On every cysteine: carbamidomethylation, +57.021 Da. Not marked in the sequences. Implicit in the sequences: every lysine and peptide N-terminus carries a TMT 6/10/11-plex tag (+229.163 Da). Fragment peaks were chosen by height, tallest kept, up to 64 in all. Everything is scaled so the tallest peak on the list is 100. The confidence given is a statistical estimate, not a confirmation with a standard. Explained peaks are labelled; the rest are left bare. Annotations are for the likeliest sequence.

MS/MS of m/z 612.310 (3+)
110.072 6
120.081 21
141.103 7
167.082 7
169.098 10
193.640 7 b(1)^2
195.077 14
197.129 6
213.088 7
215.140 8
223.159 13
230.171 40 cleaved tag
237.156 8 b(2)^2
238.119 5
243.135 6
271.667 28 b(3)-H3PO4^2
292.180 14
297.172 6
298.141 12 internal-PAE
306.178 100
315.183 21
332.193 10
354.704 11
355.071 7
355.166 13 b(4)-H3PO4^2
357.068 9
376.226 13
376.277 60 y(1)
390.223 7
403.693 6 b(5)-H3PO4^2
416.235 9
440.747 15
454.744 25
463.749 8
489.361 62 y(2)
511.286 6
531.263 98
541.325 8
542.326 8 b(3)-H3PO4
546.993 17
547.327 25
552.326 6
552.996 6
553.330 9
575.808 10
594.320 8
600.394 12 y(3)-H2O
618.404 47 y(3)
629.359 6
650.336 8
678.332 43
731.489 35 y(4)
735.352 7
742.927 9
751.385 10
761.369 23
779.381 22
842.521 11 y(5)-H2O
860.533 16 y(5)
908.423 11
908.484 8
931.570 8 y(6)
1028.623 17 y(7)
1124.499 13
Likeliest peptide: RSS[Phospho]S[Phospho]PAELELK (confidence 0.90); RS[Phospho]SS[Phospho]PAELELK (confidence 0.10)
Matched intensity: 35%
Bond coverage: 9 of 10
Protein: Ral GTPase-activating protein subunit alpha-2 (Ralgapa2, A3KGS3)
Measured neutral mass: 1833.908 Da

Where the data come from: In terms of species, the sample is from Mus musculus. The study examines signaling changes underlying beta-cell dysfunction in obese diabetic db/db mice and their recovery toward a normal phenotype when moved from a hyperglycemic to a euglycemic environment. Pancreatic islets from db/db and wild-type mice were profiled by TMT-based quantitative phosphoproteomics and sialylated N-glycopeptide proteomics. The sample: strain: C57BL/6J; material: pancreatic islets.